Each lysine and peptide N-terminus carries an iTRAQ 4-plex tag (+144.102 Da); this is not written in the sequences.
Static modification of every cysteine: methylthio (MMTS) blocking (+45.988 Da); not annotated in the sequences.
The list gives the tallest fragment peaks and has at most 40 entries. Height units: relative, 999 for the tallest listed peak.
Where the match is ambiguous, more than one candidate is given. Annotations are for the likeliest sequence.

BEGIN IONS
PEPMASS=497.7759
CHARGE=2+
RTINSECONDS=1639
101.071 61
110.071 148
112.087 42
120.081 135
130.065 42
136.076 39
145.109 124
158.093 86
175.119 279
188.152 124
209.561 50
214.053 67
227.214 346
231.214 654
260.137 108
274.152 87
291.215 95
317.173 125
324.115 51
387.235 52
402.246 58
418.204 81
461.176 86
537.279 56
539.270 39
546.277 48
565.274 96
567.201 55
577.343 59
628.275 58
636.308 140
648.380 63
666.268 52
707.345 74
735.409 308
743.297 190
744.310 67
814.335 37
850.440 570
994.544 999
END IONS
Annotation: [(112.09, "imm(R-NH3)"), (120.08, "imm(F)"), (145.11, "whole tag"), (158.09, "y1-NH3+"), (175.12, "y1+"), (260.14, "b1+"), (418.20, "b3+"), (537.28, "a4+"), (565.27, "b4+"), (577.34, "y5+"), (636.31, "b5+"), (648.38, "y6+"), (707.35, "b6+"), (735.41, "y7+"), (994.54, "prec+")]
Candidate sequences:
#1 DSAFAALR | 0.99
Modifications: only the fixed ones
Elemental formula: C41[13C]3H71N12[15N]O13
Monoisotopic mass: 993.5365 Da
Error: +0.7 ppm
Matched intensity: 45%
Cleavages seen: 7 of 7
Measured neutral mass: 993.537 Da
Order not fixed by the main ion series: none

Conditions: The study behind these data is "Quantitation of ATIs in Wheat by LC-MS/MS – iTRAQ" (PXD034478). The study covers Triticum aestivum and Triticum turgidum subsp. durum. Flour extracted with 50% 1-propanol/Tris/DTT (total extractable protein), acetone precipitation, trypsin digestion, iTRAQ 4-plex labelling, high-pH RP fractionation into 12 fractions, nanoLC on PepMap C18 with Q Exactive HF DDA. Recorded for this sample: material: wholemeal flour (grain); extract: total extractable protein (50% 1-propanol, Tris-HCl, DTT), tryptic peptides; itraq mix: control cultivar (114, 116) and ATI-silenced line (115, 117). Proteolysis was carried out with trypsin. Instrument used: Q Exactive HF.